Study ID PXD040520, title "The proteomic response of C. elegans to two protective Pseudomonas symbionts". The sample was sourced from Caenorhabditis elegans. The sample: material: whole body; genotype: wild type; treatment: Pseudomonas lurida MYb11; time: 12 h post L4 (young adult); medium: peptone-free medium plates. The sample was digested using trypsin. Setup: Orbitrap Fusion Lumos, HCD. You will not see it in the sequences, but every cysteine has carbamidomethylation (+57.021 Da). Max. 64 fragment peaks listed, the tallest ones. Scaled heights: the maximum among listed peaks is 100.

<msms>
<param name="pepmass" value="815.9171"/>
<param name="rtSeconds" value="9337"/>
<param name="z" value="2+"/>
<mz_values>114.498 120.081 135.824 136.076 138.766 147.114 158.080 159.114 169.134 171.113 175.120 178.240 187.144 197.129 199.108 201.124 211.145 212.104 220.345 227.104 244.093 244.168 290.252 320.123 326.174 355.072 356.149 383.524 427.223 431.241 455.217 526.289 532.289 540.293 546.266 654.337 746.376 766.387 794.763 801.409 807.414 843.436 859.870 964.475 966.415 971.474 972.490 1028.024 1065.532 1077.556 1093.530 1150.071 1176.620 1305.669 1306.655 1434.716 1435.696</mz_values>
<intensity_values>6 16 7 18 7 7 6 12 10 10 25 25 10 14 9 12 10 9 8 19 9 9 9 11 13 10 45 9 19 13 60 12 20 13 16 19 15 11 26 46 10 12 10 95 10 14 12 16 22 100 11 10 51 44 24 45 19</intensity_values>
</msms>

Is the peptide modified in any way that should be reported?
None.

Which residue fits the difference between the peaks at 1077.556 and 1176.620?
Spacing 99.064 -> valine (V), residue mass 99.068.

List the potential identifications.
  VPEEVLYFNFFAR	very strong

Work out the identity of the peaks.
120.081 F immonium, 136.076 Y immonium, 169.134 a2, 175.120 y1, 197.129 b2, 199.108 int PE-CO, 227.104 int PE, 326.174 b3, 356.149 int PEE, 427.223 a4, 455.217 b4, 540.293 y4, 654.337 y5, 766.387 y12++, 801.409 y6, 807.414 precursor-NH3++, 964.475 y7, 1077.556 y8, 1176.620 y9, 1305.669 y10, 1434.716 y11

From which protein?
Protein irg-7 (irg-7, A0A131MBU3), residues 804 to 816.